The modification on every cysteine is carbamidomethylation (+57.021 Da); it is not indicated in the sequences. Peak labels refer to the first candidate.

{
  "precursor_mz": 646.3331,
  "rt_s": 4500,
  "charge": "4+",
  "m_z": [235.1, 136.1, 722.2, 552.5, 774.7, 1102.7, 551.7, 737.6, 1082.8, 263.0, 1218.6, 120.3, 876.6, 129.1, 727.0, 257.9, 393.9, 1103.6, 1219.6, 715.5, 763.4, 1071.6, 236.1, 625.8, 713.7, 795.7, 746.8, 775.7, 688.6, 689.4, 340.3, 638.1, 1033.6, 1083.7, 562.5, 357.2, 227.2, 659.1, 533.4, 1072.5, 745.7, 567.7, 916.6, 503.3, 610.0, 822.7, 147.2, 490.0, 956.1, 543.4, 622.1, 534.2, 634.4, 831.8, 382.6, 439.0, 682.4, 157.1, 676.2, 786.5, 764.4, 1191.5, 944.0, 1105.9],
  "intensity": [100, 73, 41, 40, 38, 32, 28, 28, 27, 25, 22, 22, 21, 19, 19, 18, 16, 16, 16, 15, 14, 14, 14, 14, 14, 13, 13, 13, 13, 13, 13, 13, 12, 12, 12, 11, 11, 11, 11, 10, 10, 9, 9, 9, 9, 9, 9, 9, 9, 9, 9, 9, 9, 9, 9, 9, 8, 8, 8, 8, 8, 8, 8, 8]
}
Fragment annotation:
- 533.4: y4
- 634.4: y5 +T
- 763.4: y6 +E
- 876.6: y7 +L
- 439.0: y7^2
- 1102.7: y9 +PE
- 625.8: y10^2 +F
- 1082.8: y17^2
- 722.2: y17^3
- 263.0: b2 +YV
- 157.1: y1-H2O
- 235.1: a2
- 136.1: imm Y
- 764.4: y6+i
- 1103.6: y9+i
Candidate sequences:
1. YVGVTVWRDEQFPELETVMKR, 99%
Mods: none
Calculated monoisotopic mass: 2581.2999 Da
Precursor mass error: +1.3 ppm
Cleavages seen: 8 of 20
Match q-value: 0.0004
Measured neutral mass: 2581.303 Da

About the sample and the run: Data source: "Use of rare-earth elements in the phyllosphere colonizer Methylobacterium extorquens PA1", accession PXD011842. Sample from Methylorubrum extorquens PA1. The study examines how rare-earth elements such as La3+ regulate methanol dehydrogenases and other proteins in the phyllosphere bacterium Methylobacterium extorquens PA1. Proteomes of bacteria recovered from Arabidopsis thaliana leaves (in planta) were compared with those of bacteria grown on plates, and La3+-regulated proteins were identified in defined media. Conditions of this sample: strain: PA1; material: bacterial cells. Enzyme used for proteolysis: trypsin. Instrument used: Orbitrap Fusion. Fragmentation used: HCD. The fragment scans are low resolution (about ±0.5 m/z).